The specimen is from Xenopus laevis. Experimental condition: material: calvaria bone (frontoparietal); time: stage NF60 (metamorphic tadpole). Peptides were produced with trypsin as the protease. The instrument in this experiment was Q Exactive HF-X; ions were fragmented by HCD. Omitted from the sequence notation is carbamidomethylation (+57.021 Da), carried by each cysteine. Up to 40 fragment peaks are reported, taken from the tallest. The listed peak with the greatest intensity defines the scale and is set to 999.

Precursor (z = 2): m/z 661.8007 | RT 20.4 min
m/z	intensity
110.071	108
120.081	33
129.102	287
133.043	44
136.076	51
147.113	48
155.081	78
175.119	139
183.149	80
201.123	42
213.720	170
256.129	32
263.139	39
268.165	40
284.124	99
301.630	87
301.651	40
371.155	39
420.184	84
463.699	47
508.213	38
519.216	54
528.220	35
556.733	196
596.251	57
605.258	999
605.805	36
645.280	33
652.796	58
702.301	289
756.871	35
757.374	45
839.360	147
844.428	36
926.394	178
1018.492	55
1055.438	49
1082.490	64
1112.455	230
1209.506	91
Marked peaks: 175.119 (y1+), 645.280 (y4+), 702.301 (y5+), 839.360 (y6+), 420.184 (y6++), 926.394 (y7+), 463.699 (y7++), 1055.438 (y8+), 528.220 (y8++), 1112.455 (y9+), 556.733 (y9++), 1209.506 (y10+), 605.258 (y10++), 268.165 (b3+), 519.216 (y8-H2O++), 596.251 (y10-H2O++), 183.149 (a2+), 652.796 (precursor-H2O++), 155.081 (int(PG)), 284.124 (int(PGE)), 371.155 (int(PGES)), 508.213 (int(PGESH)), 110.071 (imm. H), 120.081 (imm. F), 133.043 (imm. C(cam)), 136.076 (imm. Y)
Interpretation: LPGESHGCFYR
Reliability: very strong
Modified residues: only the fixed ones; Calculated monoisotopic mass: 1321.5874 Da; Precursor error: -0.4 ppm; Bonds covered: 8 of 10; Observed mass: 1321.587 Da; Residues whose order the peaks leave open: C8-Y10